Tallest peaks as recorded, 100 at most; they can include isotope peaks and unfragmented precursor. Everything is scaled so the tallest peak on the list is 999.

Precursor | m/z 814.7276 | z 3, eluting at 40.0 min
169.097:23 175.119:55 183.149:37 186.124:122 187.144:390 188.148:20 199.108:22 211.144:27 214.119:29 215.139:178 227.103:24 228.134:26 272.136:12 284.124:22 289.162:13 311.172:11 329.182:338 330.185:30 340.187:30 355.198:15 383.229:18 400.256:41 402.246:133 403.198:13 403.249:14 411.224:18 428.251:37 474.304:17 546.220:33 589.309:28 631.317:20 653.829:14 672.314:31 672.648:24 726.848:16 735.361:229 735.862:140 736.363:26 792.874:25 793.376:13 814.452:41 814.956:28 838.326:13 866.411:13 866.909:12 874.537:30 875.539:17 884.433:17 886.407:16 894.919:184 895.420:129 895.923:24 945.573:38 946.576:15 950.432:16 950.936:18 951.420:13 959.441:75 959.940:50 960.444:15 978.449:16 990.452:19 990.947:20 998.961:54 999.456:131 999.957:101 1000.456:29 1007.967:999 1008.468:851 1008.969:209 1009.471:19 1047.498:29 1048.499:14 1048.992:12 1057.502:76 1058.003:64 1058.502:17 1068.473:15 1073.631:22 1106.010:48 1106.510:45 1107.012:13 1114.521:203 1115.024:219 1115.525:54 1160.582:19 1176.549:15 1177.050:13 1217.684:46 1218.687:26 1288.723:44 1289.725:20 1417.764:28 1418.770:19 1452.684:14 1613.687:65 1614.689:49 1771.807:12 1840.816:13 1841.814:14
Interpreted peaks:
  175.119 y1+
  186.124 internal NV-CO
  187.144 a2+
  188.148 a2+ isotope
  199.108 internal PE-CO
  214.119 internal NV
  215.139 b2+
  227.103 internal PE
  228.134 internal IN
  272.136 y2-NH3+
  284.124 internal PEG
  289.162 y2+
  311.172 b3-H2O+
  329.182 b3+
  330.185 b3+ isotope
  400.256 a4+
  402.246 y3+
  403.249 y3+ isotope
  411.224 b4-NH3+
  428.251 b4+
  546.220 internal PEGFD
  589.309 y9++
  631.317 y5+
  653.829 y10++
  726.848 y11-NH3++
  735.361 y11++
  735.862 y11++ isotope
  736.363 y11++ 2nd isotope
  792.874 y12++
  793.376 y12++ isotope
  866.411 y13++
  866.909 y13++ isotope
  884.433 y7-NH3+
  886.407 y14-NH3++
  894.919 y14++
  895.420 y14++ isotope
  895.923 y14++ 2nd isotope
  950.432 y15-H2O++
  950.936 y15-H2O++ isotope
  959.441 y15++
  959.940 y15++ isotope
  960.444 y15++ 2nd isotope
  998.961 y16-H2O++
  999.456 y16-NH3++
  999.957 y16-NH3++ isotope
  1000.456 y16-NH3++ 2nd isotope
  1007.967 y16++
  1008.468 y16++ isotope
  1008.969 y16++ 2nd isotope
  1009.471 y16++ 3rd isotope
  1047.498 y8-NH3+
  1048.499 y8-NH3+ isotope
  1057.502 y17++
  1058.003 y17++ isotope
  1058.502 y17++ 2nd isotope
  1106.010 y18-NH3++
  1106.510 y18-NH3++ isotope
  1107.012 y18-NH3++ 2nd isotope
  1114.521 y18++
  1115.024 y18++ isotope
  1115.525 y18++ 2nd isotope
  1160.582 y9-NH3+
  1452.684 y11-NH3+
  1771.807 y14-NH3+
Top hit: TINVPEGFDYELYNRNDINR 0.99
Modifications: none
Monoisotopic mass: 2441.1612 Da
Error: -0.1 ppm
Share of listed intensity explained: 87%
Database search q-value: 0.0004
Precursor neutral mass: 2441.161 Da
Stretches of unproven order: T1-I2, L12-R15, N16-D17

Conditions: The protease here was trypsin. Instrument and fragmentation method: Orbitrap Fusion, HCD.